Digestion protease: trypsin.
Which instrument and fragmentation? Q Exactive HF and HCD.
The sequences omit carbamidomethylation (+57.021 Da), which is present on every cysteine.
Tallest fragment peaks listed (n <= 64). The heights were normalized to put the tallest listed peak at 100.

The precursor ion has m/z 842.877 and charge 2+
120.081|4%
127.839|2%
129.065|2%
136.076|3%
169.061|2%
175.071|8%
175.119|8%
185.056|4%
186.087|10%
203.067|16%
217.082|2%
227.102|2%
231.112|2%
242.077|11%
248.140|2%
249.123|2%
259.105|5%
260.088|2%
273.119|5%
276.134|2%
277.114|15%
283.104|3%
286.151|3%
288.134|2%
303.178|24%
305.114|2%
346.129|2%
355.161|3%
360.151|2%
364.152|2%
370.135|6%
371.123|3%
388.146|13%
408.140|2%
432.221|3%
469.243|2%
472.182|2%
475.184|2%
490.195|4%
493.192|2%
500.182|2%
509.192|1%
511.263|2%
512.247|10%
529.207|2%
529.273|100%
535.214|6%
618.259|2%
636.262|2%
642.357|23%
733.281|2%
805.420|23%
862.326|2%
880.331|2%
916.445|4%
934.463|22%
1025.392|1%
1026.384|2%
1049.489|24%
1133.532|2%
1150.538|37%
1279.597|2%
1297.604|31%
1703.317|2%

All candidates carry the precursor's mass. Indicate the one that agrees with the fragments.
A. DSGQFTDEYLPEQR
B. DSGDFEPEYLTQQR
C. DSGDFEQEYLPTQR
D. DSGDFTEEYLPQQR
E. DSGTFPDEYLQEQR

Answer: A

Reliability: 99%
Peak identities: 120.081 immonium F | 136.076 immonium Y | 175.071 a2 | 175.119 y1 | 185.056 b2-H2O | 186.087 int GQ | 203.067 b2 | 217.082 int TD | 227.102 int PE | 231.112 int FT-H2O | 242.077 b3-H2O | 248.140 int QF-CO | 249.123 int FT | 260.088 b3 | 273.119 int SGQ | 276.134 int QF | 286.151 y2-NH3 | 303.178 y2 | 355.161 int PEQ | 360.151 a4 | 364.152 int FTD | 370.135 b4-H2O | 371.123 b4-NH3 | 388.146 b4 | 408.140 int DEY | 432.221 y3 | 493.192 int FTDE | 511.263 y4-H2O | 512.247 y4-NH3 | 529.273 y4 | 535.214 b5 | 636.262 b6 | 642.357 y5 | 733.281 b7-H2O | 805.420 y6 | 862.326 b8-H2O | 880.331 b8 | 916.445 y7-H2O | 934.463 y7 | 1025.392 b9-H2O | 1049.489 y8 | 1150.538 y9 | 1279.597 y10-H2O | 1297.604 y10